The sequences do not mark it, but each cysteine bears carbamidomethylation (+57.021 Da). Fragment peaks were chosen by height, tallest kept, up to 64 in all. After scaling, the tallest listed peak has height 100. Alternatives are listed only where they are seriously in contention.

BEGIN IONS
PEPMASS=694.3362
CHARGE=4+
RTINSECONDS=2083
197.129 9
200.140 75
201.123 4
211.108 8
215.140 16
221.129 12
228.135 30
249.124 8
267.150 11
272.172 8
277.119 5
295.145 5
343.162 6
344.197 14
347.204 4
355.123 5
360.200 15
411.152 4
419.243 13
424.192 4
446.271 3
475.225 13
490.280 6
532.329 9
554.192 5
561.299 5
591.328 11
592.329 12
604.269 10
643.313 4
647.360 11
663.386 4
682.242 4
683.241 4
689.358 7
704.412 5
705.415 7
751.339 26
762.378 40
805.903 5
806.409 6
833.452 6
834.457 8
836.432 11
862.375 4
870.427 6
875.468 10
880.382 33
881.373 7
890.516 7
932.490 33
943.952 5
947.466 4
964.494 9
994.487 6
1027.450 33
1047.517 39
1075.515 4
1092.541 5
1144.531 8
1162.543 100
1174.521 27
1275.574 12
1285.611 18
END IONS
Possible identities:
- EENMGIITFECITNDREPDHLIK (60%)
Neutral mass: 2773.316 Da
Fragment assignments:
- 355.123: b3-18
- 704.412: y6-18
- 805.903: y13^2
- 806.409: y13^2 iso1
- 833.452: y7-18
- 870.427: y14^2
- 943.952: y15^2
- 994.487: y16^2
Likely co-fragmented peptide: ELHLLGVQVQQFQDVATR (3+, m/z 694.38): y3 347.204, y4 446.271, y5 561.299, b6 663.386, y6 689.358, y7 836.432, y9 1092.541

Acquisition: Sample conditions: organism: Plasmodium falciparum; strain: NF54; extract: streptavidin pull-down of biotinylated proteins; method: nanoLC-MS/MS Orbitrap Exploris 480 DDA positive mode. Digestion was done with trypsin. Method used for fragmentation: HCD.